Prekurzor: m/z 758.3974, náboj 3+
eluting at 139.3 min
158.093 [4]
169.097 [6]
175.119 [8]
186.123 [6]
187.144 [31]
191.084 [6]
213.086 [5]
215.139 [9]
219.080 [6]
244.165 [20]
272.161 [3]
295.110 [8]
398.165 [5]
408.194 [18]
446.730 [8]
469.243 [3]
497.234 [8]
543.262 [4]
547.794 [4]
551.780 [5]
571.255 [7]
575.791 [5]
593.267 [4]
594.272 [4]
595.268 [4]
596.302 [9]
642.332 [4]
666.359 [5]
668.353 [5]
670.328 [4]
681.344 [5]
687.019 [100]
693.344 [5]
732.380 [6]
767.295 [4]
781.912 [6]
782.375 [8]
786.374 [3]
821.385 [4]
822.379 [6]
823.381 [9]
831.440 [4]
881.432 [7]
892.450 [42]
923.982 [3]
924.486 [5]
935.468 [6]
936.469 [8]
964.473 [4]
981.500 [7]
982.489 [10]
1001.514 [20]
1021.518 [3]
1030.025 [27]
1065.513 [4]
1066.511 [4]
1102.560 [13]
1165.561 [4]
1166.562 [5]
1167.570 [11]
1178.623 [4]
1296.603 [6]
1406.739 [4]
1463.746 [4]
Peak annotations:
175.119	y1
666.359	y5
892.450	y7
446.730	y7 2+
924.486	y16 2+
981.500	y17 2+
1030.025	y18 2+
687.019	y18 3+
215.139	b2
158.093	y1-NH3
1021.518	y18-NH3 2+
187.144	a2
Candidate peptides:
#1 TLPNGQVVGEVTK[Carboxymethyl]PETINYR: very low
Observed mass: 2272.170 Da

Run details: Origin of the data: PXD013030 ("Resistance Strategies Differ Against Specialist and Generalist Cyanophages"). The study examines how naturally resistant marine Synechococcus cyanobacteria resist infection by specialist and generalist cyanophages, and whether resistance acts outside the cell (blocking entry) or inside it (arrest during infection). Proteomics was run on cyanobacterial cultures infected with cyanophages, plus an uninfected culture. The sample: organism: Synechococcus; treatment: cyanophage infection. Digestion: trypsin. Measured on Q Exactive (HCD).